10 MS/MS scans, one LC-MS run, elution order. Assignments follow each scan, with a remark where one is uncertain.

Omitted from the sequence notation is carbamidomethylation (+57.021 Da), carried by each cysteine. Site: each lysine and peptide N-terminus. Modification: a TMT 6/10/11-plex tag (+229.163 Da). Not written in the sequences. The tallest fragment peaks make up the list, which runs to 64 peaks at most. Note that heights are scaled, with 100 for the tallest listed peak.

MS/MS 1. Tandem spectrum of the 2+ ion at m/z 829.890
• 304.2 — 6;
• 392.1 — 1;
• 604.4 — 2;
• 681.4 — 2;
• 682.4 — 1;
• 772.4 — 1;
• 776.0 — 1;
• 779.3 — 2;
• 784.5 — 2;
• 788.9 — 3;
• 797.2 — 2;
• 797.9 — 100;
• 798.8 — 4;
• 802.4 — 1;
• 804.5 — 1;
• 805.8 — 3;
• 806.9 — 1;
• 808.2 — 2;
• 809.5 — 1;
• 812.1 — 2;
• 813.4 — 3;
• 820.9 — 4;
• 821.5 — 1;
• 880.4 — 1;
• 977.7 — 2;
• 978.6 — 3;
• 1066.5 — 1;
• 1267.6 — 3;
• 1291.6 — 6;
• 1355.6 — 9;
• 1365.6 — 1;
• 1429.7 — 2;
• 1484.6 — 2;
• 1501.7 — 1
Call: PASFM(+15.99)TSICDER 0.70
Measured neutral mass: 1657.765 Da
Marked peaks: 304.2 [y2] | 820.9 [precursor-H2O 2+] | 1355.6 [b10] | 1484.6 [b11]

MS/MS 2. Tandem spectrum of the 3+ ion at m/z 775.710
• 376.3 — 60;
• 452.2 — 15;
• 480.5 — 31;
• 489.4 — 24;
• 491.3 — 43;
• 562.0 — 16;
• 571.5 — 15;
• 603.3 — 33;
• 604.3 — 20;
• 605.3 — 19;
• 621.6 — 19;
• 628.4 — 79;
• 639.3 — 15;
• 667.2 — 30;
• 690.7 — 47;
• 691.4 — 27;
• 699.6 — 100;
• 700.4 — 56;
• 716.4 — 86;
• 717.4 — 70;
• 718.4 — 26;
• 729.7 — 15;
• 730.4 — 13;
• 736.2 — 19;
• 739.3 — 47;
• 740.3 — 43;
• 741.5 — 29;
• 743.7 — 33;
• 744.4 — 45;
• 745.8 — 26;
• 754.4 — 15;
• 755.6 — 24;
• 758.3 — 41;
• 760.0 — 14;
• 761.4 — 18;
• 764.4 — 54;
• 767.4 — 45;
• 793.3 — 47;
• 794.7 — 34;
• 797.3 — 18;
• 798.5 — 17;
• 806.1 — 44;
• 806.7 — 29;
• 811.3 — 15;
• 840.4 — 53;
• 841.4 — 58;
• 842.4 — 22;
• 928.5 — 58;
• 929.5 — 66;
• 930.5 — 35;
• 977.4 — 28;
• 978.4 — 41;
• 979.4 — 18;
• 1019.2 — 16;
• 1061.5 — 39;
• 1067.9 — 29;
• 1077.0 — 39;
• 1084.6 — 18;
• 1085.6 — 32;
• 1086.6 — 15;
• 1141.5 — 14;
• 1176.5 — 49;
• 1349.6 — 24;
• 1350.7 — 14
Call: NMQLPN(+0.98)GVTYHTGTYQDR 0.40 / N(+0.98)MQLPNGVTYHTGTYQDR 0.10
These differ only in where the modification sits.
Measured neutral mass: 2324.108 Da
Marked peaks, taking the likeliest candidate: 489.4 [y8 2+] | 603.3 [b3] | 621.6 [y10 2+] | 699.6 [y12 2+] | 716.4 [b4] | 739.3 [y6] | 743.7 [b11 2+] | 840.4 [y7] | 928.5 [b6] | 977.4 [y8] | 1084.6 [b8]

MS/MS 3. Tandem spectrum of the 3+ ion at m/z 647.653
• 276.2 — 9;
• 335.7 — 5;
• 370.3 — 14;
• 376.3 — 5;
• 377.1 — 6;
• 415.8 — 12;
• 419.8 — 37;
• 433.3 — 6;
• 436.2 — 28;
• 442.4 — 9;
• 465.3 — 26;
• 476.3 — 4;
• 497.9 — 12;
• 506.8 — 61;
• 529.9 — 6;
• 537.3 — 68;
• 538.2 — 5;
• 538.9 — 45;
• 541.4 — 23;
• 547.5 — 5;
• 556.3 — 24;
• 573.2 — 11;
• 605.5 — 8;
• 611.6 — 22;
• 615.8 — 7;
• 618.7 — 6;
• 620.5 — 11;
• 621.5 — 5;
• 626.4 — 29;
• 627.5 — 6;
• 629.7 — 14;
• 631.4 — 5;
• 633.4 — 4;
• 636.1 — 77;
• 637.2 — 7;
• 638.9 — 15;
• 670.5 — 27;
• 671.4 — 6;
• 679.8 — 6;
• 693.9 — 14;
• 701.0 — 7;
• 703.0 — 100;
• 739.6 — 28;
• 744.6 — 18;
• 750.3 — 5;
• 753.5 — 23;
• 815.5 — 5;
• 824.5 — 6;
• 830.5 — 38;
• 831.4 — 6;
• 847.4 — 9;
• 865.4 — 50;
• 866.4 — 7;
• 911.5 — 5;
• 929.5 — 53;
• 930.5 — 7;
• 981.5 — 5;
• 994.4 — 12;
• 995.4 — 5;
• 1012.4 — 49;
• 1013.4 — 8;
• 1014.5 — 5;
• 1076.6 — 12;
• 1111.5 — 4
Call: LVVECVM(+15.99)NN(+0.98)VTCTR 0.60 / LVVECVM(+15.99)N(+0.98)NVTCTR 0.35
These differ only in where the modification sits.
Protein: Fatty acid-binding protein 5 (FABP5, Q01469); Measured neutral mass: 1939.937 Da
Marked peaks, taking the likeliest candidate: 276.2 [y2] | 376.3 [y6 2+] | 415.8 [b5 2+] | 433.3 [y7 2+] | 436.2 [y3] | 442.4 [b2] | 465.3 [b6 2+] | 497.9 [y8-H2O 2+] | 506.8 [y8 2+] | 529.9 [b7-H2O 2+] | 537.3 [y4] | 538.2 [y4 13C] | 538.9 [b7 2+] | 541.4 [b3] | 556.3 [y9 2+] | 636.1 [y10 2+] | 670.5 [b4] | 671.4 [b4 13C] | 693.9 [b10-H2O 2+] | 701.0 [y11 2+] | 703.0 [b10 2+] | 744.6 [b11-H2O 2+] | 750.3 [y12 2+] | 753.5 [b11 2+] | 824.5 [b12-H2O 2+] | 830.5 [b5] | 831.4 [b5 13C] | 847.4 [y7-H2O] | 865.4 [y7] | 866.4 [y7 13C] | 911.5 [b6-H2O] | 929.5 [b6] | 930.5 [b6 13C] | 994.4 [y8-H2O] | 1012.4 [y8] | 1013.4 [y8 13C] | 1076.6 [b7] | 1111.5 [y9]

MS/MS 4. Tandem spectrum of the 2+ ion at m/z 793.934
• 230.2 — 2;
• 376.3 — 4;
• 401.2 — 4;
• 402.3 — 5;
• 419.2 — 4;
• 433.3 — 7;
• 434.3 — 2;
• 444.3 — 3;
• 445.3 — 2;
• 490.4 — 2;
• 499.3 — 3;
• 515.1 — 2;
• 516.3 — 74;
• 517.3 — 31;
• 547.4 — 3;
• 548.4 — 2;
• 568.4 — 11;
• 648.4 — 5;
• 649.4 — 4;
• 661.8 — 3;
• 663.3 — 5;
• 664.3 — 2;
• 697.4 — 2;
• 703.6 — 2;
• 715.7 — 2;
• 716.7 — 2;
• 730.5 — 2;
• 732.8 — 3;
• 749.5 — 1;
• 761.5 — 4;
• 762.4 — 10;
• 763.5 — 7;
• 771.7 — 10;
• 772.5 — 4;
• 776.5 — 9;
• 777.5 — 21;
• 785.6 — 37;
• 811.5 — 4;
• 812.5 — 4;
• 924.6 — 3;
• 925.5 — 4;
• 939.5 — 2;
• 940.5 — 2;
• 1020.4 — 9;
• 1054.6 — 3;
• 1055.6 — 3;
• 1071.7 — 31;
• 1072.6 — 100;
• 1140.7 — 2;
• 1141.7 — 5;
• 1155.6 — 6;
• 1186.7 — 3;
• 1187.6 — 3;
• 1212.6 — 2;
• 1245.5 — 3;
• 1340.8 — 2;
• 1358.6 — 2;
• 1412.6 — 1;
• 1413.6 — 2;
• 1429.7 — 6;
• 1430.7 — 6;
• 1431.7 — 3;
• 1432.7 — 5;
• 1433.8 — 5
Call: GNN(+0.98)FLYTNGK 0.95
Formula: C66[13C]8H113N15[15N]2O21; Protein: WD repeat-containing protein 1 (WDR1, O75083); Measured neutral mass: 1585.853 Da
Marked peaks: 376.3 [y1] | 401.2 [b2] | 433.3 [y2] | 434.3 [y2 13C] | 499.3 [b3-NH3] | 516.3 [b3] | 517.3 [b3 13C] | 547.4 [y3] | 548.4 [y3 13C] | 648.4 [y4] | 663.3 [b4] | 664.3 [b4 13C] | 776.5 [b5] | 811.5 [y5] | 924.6 [y6] | 939.5 [b6] | 1054.6 [y7-NH3] | 1071.7 [y7] | 1186.7 [y8]

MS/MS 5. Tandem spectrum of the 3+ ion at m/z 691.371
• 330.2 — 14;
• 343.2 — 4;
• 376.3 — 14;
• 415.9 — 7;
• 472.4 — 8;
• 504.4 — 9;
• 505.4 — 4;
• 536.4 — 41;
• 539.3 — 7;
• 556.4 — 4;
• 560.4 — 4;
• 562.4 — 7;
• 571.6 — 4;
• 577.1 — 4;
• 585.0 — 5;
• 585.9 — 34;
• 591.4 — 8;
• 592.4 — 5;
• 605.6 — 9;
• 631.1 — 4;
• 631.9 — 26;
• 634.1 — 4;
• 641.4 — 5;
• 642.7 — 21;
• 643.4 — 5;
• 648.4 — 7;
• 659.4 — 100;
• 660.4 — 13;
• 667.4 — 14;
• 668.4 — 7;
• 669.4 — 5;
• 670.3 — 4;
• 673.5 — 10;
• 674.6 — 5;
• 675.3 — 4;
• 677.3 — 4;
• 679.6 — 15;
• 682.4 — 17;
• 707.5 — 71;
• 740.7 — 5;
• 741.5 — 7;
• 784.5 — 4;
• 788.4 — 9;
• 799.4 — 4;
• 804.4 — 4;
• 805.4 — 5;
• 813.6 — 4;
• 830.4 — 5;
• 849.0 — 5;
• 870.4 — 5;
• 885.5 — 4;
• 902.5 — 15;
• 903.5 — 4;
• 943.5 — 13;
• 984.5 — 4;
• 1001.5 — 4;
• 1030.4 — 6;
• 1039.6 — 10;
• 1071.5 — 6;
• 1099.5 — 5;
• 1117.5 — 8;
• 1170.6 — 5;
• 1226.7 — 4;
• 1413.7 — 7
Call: HGN(+0.98)QYIQVNEPWK 0.90 / HGNQ(+0.98)YIQVNEPWK 0.05
These differ only in where the modification sits.
Formula: C89[13C]8H144N22[15N]2O26; Protein: Methionine--tRNA ligase, cytoplasmic (MARS1, P56192); Measured neutral mass: 2071.091 Da
Marked peaks, taking the likeliest candidate: 330.2 [y3 2+] | 376.3 [y1] | 415.9 [b5 2+] | 472.4 [b6 2+] | 536.4 [b7 2+] | 539.3 [b3] | 562.4 [y2] | 585.9 [b8 2+] | 641.4 [y3-H2O] | 642.7 [b9 2+] | 659.4 [y3] | 660.4 [y3 13C] | 667.4 [b4] | 668.4 [b4 13C] | 707.5 [b10 2+] | 788.4 [y4] | 830.4 [b5] | 849.0 [b12 2+] | 885.5 [y5-NH3] | 902.5 [y5] | 903.5 [y5 13C] | 943.5 [b6] | 984.5 [y6-NH3] | 1001.5 [y6] | 1071.5 [b7] | 1170.6 [b8] | 1413.7 [b10]

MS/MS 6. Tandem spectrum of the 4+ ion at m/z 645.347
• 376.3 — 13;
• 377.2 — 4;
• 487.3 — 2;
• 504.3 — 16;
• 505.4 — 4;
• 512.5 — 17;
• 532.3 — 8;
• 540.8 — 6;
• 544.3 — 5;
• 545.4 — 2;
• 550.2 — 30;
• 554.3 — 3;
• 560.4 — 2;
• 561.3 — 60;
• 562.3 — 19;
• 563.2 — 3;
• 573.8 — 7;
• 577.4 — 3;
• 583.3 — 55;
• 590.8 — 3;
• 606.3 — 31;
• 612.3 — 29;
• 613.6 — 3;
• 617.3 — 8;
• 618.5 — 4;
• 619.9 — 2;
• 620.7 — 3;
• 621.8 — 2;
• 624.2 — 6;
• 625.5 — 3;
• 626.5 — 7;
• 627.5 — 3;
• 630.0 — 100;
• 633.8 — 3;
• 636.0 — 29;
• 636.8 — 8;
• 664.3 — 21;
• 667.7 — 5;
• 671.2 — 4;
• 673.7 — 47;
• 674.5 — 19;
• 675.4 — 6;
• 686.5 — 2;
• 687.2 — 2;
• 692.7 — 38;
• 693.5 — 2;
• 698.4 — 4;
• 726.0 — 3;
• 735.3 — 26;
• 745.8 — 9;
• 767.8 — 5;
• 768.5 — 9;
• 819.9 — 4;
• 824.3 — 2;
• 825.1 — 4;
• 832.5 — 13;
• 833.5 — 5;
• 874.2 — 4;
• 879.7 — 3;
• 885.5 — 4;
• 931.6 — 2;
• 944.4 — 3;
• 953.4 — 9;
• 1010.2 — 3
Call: GPVTALCHCN(+0.98)GHLVSAIGQK 0.90
Formula: C105[13C]8H186N30[15N]2O32S2; Protein: Cleavage and polyadenylation specificity factor subunit 1 (CPSF1, Q10570); Measured neutral mass: 2577.359 Da
Marked peaks: 376.3 [y1] | 377.2 [y1 13C] | 504.3 [y2] | 505.4 [y2 13C] | 512.5 [b12 3+] | 550.2 [b13 3+] | 561.3 [y3] | 562.3 [y3 13C] | 583.3 [b14 3+] | 612.3 [b15 3+] | 619.9 [y10 2+] | 636.0 [b16 3+] | 673.7 [b17 3+] | 674.5 [y4] | 675.4 [y4 13C] | 692.7 [b18 3+] | 735.3 [b19 3+] | 768.5 [b6] | 832.5 [y6] | 833.5 [y6 13C] | 931.6 [y7] | 953.4 [b16 2+ or y15-H2O 2+]

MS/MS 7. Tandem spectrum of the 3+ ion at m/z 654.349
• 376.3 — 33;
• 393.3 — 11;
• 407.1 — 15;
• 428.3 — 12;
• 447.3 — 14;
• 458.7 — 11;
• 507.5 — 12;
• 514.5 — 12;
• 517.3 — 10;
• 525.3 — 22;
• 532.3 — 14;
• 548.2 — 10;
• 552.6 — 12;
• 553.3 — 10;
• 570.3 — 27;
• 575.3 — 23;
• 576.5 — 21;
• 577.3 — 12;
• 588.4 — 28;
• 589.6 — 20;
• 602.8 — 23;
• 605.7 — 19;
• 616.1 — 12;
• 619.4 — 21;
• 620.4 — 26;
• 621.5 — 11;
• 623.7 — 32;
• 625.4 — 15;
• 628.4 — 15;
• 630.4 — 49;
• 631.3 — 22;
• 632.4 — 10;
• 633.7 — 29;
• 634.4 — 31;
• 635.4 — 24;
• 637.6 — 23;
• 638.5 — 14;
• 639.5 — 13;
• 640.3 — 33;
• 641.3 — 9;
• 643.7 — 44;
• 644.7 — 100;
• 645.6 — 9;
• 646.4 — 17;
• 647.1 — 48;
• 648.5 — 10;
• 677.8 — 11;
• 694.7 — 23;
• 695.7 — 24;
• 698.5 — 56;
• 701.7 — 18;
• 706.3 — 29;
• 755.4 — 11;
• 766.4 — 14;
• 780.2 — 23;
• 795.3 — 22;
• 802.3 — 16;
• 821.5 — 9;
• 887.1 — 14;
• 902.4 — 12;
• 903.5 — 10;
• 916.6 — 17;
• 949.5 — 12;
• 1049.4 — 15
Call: no peptide assigned
Measured neutral mass: 1960.025 Da

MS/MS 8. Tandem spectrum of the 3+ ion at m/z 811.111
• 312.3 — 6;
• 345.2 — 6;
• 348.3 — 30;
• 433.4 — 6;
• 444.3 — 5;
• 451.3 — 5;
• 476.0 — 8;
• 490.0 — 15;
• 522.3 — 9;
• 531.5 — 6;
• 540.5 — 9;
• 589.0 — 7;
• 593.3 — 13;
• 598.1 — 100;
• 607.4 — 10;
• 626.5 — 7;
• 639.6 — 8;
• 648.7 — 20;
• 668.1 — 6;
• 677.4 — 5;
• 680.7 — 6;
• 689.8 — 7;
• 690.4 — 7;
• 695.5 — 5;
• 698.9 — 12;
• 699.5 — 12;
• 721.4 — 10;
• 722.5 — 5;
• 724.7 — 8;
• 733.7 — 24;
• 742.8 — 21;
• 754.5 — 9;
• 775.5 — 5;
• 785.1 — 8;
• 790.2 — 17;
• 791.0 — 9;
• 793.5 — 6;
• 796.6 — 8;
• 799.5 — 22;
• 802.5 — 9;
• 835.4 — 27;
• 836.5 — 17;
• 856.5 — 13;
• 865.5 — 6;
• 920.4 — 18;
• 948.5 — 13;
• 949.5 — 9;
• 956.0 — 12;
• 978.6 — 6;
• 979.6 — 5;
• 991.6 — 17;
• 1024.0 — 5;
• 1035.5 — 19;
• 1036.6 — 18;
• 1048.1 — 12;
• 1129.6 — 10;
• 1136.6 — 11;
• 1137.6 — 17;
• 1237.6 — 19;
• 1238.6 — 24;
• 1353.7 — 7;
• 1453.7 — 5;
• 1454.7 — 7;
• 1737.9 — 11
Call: RPPDAVLTDTTSLNQAALYR 0.99
Formula: C103[13C]4H176N29[15N]O34; Protein: Peroxisomal multifunctional enzyme type 2 (HSD17B4, P51659); Measured neutral mass: 2430.311 Da
Marked peaks: 348.3 [b4 2+] | 451.3 [y3] | 490.0 [b7 2+] | 522.3 [y4] | 540.5 [b8 2+] | 593.3 [y5] | 598.1 [b9 2+] | 648.7 [b10 2+] | 695.5 [b4] | 698.9 [b11 2+] | 721.4 [y6] | 722.5 [y6 13C] | 742.8 [b12 2+] | 790.2 [b13-H2O 2+] | 835.4 [y7] | 836.5 [y7 13C] | 865.5 [b6] | 920.4 [b15 2+] | 948.5 [y8] | 949.5 [y8 13C] | 978.6 [b7] | 1035.5 [y9] | 1136.6 [y10] | 1237.6 [y11] | 1453.7 [y13]

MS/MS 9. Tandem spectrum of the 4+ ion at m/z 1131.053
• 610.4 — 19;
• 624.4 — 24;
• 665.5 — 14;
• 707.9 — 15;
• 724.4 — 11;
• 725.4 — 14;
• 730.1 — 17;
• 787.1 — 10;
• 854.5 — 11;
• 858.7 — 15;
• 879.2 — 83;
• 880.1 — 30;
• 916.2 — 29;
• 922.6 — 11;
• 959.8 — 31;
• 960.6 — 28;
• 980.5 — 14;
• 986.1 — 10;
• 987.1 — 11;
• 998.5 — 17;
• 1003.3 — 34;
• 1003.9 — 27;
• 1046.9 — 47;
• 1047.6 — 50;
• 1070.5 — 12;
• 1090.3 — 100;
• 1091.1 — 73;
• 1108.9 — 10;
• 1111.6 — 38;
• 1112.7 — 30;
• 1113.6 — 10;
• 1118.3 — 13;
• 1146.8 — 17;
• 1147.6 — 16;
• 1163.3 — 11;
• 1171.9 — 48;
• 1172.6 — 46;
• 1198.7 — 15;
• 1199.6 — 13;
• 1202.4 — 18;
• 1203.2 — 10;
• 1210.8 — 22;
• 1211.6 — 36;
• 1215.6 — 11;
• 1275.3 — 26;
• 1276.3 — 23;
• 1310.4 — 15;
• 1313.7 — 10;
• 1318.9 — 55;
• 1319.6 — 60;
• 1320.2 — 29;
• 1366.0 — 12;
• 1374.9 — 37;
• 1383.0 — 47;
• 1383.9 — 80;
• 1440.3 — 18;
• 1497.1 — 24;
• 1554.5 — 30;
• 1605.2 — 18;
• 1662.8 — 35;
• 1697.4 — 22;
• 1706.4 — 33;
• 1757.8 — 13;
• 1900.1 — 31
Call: TPPVTEGSLSDTDN(+0.98)LQSEQLSSSSDGSLESYQNLNPHK 0.40 / TPPVTEGSLSDTDNLQSEQLSSSSDGSLESYQN(+0.98)LNPHK 0.20 / TPPVTEGSLSDTDNLQ(+0.98)SEQLSSSSDGSLESYQNLNPHK 0.10 / TPPVTEGSLSDTDNLQSEQLSSSSDGSLESYQ(+0.98)NLNPHK 0.05
These differ only in where the modification sits.
Measured neutral mass: 4520.183 Da
Marked peaks, taking the likeliest candidate: 610.4 [y3] | 624.4 [b4] | 665.5 [y9 2+] | 724.4 [y4] | 725.4 [b5] | 730.1 [y10 2+] | 854.5 [b6] | 858.7 [y13 2+] | 916.2 [y14 2+ or y23-H2O 3+] | 959.8 [y24 3+ or y15 2+] | 980.5 [b8-H2O] | 987.1 [b17 2+] | 998.5 [b8] | 1003.3 [y16 2+] | 1070.5 [y27 3+] | 1090.3 [y18 2+] | 1108.9 [y28 3+] | 1111.6 [b9] | 1112.7 [b9 13C] | 1146.8 [y19 2+] | 1163.3 [b20-H2O 2+] | 1171.9 [b20 2+] | 1198.7 [b10] | 1199.6 [b10 13C] | 1210.8 [y20 2+] | 1215.6 [b21 2+] | 1275.3 [y21 2+] | 1313.7 [b11] | 1318.9 [y22 2+] | 1383.0 [y23 2+] | 1497.1 [y25 2+] | 1554.5 [y26 2+] | 1605.2 [y27 2+] | 1757.8 [b15]

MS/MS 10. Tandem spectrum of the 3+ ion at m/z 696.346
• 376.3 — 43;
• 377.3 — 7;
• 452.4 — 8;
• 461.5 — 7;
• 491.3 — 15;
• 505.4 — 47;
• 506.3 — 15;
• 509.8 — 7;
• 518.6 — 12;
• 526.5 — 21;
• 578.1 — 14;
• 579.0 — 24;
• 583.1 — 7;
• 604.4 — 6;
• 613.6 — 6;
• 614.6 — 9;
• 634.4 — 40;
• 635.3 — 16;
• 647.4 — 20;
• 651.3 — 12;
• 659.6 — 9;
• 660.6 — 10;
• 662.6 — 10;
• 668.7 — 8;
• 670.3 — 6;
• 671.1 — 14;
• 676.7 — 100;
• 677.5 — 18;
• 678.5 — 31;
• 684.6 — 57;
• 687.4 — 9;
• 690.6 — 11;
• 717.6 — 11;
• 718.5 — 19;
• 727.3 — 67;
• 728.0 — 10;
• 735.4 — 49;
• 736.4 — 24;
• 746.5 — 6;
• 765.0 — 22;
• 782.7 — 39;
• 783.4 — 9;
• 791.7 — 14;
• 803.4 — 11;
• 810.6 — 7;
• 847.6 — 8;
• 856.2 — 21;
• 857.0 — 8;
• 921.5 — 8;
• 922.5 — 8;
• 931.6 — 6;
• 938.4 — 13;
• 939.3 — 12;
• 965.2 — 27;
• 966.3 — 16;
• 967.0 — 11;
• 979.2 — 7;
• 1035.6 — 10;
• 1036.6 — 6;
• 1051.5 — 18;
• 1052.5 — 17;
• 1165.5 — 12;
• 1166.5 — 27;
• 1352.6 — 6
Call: MGDFEEINWTEEK at M+1 0.98
Formula: C87[13C]8H142N18[15N]2O30S; Protein: GON-4-like protein (GON4L, Q3T8J9); Measured neutral mass: 2086.016 Da (M+1 peak)
Marked peaks: 376.3 [y1] | 377.3 [y1 13C] | 505.4 [y2] | 506.3 [y2 13C] | 518.6 [y6 2+] | 526.5 [b7 2+] | 634.4 [y3] | 635.3 [y3 13C] | 676.7 [b9 2+] | 727.3 [b10 2+] | 735.4 [y4] | 736.4 [y4 13C] | 791.7 [b11 2+] | 856.2 [b12 2+] | 921.5 [y5] | 938.4 [b6] | 1035.6 [y6] | 1036.6 [y6 13C] | 1051.5 [b7] | 1165.5 [b8]

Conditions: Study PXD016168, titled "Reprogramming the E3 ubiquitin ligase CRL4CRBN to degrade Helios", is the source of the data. Species sampled: Homo sapiens. Urea lysis, reduction/alkylation, methanol/chloroform precipitation, LysC/trypsin digestion, TMT 11-plex labelling, high-pH reversed-phase fractionation into 24 pooled fractions; nanoLC 190 min gradient on Orbitrap Fusion Lumos. Sample conditions: run type: fraction series; strain: Jurkat; material: cells; health: T-cell acute lymphoblastic leukemia cell line; time: 4 hours; tmt channels: vehicle (DMSO) x3, ALV1 1 µM, ALV2 1 µM; fraction: 3. The enzyme used for digestion was trypsin. Instrument: Orbitrap Fusion Lumos, CID. Fragment m/z values are accurate only to about 0.5.